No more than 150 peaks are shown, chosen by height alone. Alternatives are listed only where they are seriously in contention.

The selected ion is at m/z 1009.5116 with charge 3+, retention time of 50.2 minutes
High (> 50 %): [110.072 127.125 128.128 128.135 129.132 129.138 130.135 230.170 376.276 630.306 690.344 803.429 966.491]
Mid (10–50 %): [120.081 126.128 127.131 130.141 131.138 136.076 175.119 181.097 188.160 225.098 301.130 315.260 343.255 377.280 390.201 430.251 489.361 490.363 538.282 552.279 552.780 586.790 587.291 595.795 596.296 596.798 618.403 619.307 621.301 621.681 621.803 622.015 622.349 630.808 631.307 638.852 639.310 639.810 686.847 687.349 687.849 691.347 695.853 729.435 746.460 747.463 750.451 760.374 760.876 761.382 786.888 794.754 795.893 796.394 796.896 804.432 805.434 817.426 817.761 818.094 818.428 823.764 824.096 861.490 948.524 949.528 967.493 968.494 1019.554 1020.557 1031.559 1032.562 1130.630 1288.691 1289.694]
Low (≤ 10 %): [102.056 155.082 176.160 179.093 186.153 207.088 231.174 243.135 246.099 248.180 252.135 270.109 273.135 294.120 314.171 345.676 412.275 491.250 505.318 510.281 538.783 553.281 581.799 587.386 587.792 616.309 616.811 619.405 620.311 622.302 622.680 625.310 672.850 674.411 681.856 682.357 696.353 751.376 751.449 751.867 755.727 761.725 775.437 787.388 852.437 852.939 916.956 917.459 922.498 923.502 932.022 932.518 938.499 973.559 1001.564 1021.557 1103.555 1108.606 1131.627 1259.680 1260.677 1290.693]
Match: (tmt)-C(cam)TQALYHSSIEALEVM(ox)SDQELK(tmt)
Chance of being right: 99%
Not ruled out: n/a
Modifications: a TMT 6/10/11-plex tag on the N-terminus, carbamidomethylation on C1, oxidation on M16 and a TMT 6/10/11-plex tag on K22
Calculated mass: 3025.5142 Da
Share of listed intensity explained: 75%
Bond coverage: 20 of 21
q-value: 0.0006
From protein: Tyrosine--tRNA ligase, mitochondrial (Yars2, Q8BYL4)
Protein positions: 364-385
Protein's organism: Mus musculus
Observed mass: 3025.513 Da
Residues the ladder does not order: V15-M16
Peak annotations: imm E 102.056 | imm H 110.072 | tag reporter 126.128 | tag reporter 127.125 | tag reporter 127.131 | tag reporter 128.128 | tag reporter 128.135 | tag reporter 129.132 | tag reporter 129.138 | tag reporter 130.135 | tag reporter 130.141 | tag reporter 131.138 | imm Y 136.076 | internal-HS-H2O 207.088 | internal-HS 225.098 | intact tag 230.170 | intact tag 13C 231.174 | internal-IE 243.135 | internal-YH-CO 273.135 | internal-YH 301.130 | internal-IEA 314.171 | y1 376.276 | y1 13C 377.280 | b1 390.201 | y2 489.361 | y2 13C 490.363 | b2 491.250 | b7 2+ 552.279 | b7 2+ 13C 552.780 | b7 2+ 13C2 553.281 | b8-H2O 2+ 586.790 | b8-H2O 2+ 13C 587.291 | b8-H2O 2+ 13C2 587.792 | b8 2+ 595.795 | b8 2+ 13C 596.296 | b8 2+ 13C2 596.798 | y3 618.403 | b3 619.307 | y3 13C 619.405 | b3 13C 620.311 | b9-H2O 2+ 630.306 | b9-H2O 2+ 13C 630.808 | b9-H2O 2+ 13C2 631.307 | b9 2+ 639.310 | b9 2+ 13C 639.810 | b10-H2O 2+ 686.847 | b10-H2O 2+ 13C 687.349 | b10-H2O 2+ 13C2 687.849 | b4 690.344 | b4 13C 691.347 | b10 2+ 695.853 | b10 2+ 13C 696.353 | y4-NH3 729.435 | y4 746.460 | y4 13C 747.463 | b11-H2O 2+ 751.376 | b11-NH3 2+ 751.867 | b11 2+ 760.374 | b11 2+ 13C 760.876 | b11 2+ 13C2 761.382 | a5 775.437 | b12-H2O 2+ 786.888 | b12-H2O 2+ 13C 787.388 | b12 2+ 795.893 | b12 2+ 13C 796.394 | b12 2+ 13C2 796.896 | b5 803.429 | b5 13C 804.432 | b5 13C2 805.434 | b13 2+ 852.437 | b13 2+ 13C 852.939 | y5 861.490 | b14 2+ 916.956 | b14 2+ 13C 917.459 | a6 938.499 | y6 948.524 | y6 13C 949.528 | b6 966.491 | b6 13C 967.493 | b6 13C2 968.494 | y7-CH4SO 1031.559 | y7-CH4SO 13C 1032.562 | b7 1103.555 | y8-CH4SO 1130.630 | y8-CH4SO 13C 1131.627

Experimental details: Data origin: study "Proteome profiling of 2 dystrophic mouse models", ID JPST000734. organism=Mus musculus. Recorded for this sample: strain: C57BL/6 background; material: tibialis anterior muscle; health: mixed: healthy and Duchenne muscular dystrophy models; time: 16 weeks of age; multiplexed genotypes: wild type, mdx, mdx52 (3 mice each); fraction: IEF fraction 48. The enzyme used for digestion was trypsin. Run on Q Exactive, fragmented with HCD.